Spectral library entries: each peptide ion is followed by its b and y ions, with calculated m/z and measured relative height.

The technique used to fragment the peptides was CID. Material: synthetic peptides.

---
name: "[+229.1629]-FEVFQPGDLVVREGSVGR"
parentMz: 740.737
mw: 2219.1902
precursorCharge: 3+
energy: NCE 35
MZ: [331.209, 377.239, 380.707, 418.241, 430.241, 475.262, 479.775, 506.281, 536.317, 593.831, 604.305, 605.350, 622.341, 670.868, 752.418, 760.406, 808.431, 857.965, 859.474, 873.475, 880.477, 901.986, 922.487, 945.502, 977.529, 995.036, 1023.547, 1034.551, 1071.627, 1149.578, 1262.662, 1340.728, 1361.730]
height: [10, 80, 10, 10, 20, 140, 20, 220, 999, 40, 120, 270, 20, 120, 150, 10, 240, 270, 130, 130, 410, 20, 230, 80, 10, 30, 260, 90, 50, 380, 30, 10, 10]
annotation: ["y3", "b1", "y7 2+", "y4", "y8 2+", "y5", "y9 2+", "b2", "y10 2+", "y11 2+", "y6", "b3", "y12 2+", "y13 2+", "b4", "y7", "y15 2+", "y16 2+", "y8", "b13 2+", "b5", "b14 2+", "y17 2+", "b15 2+", "b6", "b16 2+", "b17 2+", "b7", "y10", "b8", "b9", "y13", "b10"]

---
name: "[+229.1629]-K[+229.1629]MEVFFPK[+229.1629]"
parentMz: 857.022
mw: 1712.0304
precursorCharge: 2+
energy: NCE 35
MZ: [376.276, 384.236, 433.771, 473.328, 473.793, 498.292, 547.328, 563.812, 587.428, 620.397, 620.862, 669.388, 718.469, 767.465, 847.511, 866.534, 995.576, 1093.648, 1126.617, 1240.716, 1337.769]
height: [729, 60, 100, 280, 130, 10, 40, 370, 999, 50, 20, 320, 70, 120, 639, 20, 40, 20, 480, 70, 130]
annotation: ["y1", "y4 2+", "y5 2+", "y2", "b4 2+", "y6 2+", "b5 2+", "y7 2+", "b1", "y3", "b6 2+", "b7 2+", "b2", "y4", "b3", "y5", "y6", "b5", "y7", "b6", "b7"]

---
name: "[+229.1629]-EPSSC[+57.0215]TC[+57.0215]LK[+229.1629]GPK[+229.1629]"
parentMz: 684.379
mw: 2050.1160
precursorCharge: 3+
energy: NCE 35
MZ: [359.213, 376.276, 444.308, 456.266, 473.328, 500.850, 530.350, 543.298, 580.865, 630.330, 631.389, 711.404, 754.920, 761.394, 790.360, 798.436, 838.431, 846.963, 887.608, 891.408, 1000.692, 1051.439, 1164.523]
height: [912, 217, 174, 87, 434, 174, 782, 130, 391, 174, 174, 43, 174, 999, 348, 174, 174, 217, 174, 87, 87, 87, 87]
annotation: ["b1", "y1", "y4 2+", "b2", "y2", "y5 2+", "y3", "b3", "y6 2+", "b4", "y7 2+", "y8 2+", "y9 2+", "b9 2+", "b5", "y10 2+", "b11 2+", "y11 2+", "y4", "b6", "y5", "b7", "b8"]

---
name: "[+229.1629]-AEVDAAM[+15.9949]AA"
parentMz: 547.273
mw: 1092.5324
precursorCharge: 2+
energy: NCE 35
MZ: [161.092, 301.207, 308.127, 379.165, 430.250, 450.202, 529.318, 565.229, 644.345, 715.382, 786.419, 933.455]
height: [59, 118, 235, 176, 118, 118, 999, 118, 59, 176, 646, 587]
annotation: ["y2", "b1", "y3", "y4", "b2", "y5", "b3", "y6", "b4", "b5", "b6", "b7"]